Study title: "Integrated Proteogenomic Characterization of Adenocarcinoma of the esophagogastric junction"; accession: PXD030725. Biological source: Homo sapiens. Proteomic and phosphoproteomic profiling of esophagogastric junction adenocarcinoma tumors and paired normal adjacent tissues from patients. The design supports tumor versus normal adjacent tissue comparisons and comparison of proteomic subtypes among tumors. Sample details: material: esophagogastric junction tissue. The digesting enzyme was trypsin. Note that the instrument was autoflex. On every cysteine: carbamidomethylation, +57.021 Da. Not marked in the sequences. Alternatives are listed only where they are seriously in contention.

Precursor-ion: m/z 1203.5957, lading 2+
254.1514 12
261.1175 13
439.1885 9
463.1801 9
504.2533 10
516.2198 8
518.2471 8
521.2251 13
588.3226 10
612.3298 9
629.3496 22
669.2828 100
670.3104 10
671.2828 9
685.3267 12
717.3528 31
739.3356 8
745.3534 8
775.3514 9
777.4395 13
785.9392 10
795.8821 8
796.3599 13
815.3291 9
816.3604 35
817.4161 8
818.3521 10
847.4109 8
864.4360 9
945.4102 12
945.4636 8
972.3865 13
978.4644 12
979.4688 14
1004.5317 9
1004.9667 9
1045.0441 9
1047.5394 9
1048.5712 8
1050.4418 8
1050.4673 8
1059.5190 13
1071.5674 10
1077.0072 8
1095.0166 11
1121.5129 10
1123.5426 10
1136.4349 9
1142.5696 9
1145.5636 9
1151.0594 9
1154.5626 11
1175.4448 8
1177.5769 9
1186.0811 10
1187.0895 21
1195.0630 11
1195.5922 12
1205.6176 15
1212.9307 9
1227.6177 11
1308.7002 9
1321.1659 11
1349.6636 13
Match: VTVATCALNQWALDFEGNLQR (60%)
Measured neutral mass: 2405.177 Da
Explained peaks: y8 (978.46), y13^2 (795.88), y10-NH3 (1145.56), y19-NH3^2 (1095.02), b7-H2O (685.33), parent-NH3^2 (1195.06), y8 isotope (979.47)